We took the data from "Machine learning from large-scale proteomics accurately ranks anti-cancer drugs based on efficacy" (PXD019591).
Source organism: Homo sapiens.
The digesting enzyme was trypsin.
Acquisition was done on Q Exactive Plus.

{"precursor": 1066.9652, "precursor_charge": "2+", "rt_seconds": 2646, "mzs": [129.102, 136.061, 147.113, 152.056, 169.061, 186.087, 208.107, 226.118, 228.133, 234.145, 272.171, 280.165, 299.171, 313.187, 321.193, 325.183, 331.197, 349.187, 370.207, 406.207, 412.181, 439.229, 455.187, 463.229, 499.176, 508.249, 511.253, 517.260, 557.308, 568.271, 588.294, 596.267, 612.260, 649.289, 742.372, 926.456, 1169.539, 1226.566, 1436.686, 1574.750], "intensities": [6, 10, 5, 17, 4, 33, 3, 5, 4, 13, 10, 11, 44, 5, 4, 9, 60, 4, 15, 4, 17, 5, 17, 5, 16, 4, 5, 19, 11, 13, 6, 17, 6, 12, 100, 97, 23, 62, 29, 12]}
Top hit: ANLAC(cam)S(ph)PLGGGEPSPGAGEPSK (high, 99%)
Monoisotopic mass: 2131.9245 Da | Mass error: -4.1 ppm | Explained intensity: 74% | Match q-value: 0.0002 | Source protein: Proline-rich protein 12 (PRR12, Q9ULL5) | Residues: 327-348 | Measured neutral mass: 2131.916 Da | Residues whose order the peaks leave open: A1-N2, C5-S6, P7-L8, G10-E12, P13-S14, P15-G16, G18-E19
Peak labels: 147.113 y_1 | 234.145 y_2 | 331.197 y_3 | 517.260 y_5 | 588.294 y_6 | 742.372 y_8 | 926.456 y_10 | 1169.539 y_13 | 1226.566 y_14 | 1436.686 y_16 | 186.087 b_2 | 299.171 b_3 | 370.207 b_4 | 129.102 y_1-H2O | 313.187 y_3-H2O | 169.061 b_2-NH3 | 226.118 internal PGA | 228.133 internal NL | 412.181 internal PGAGE | 511.253 internal PLGGGE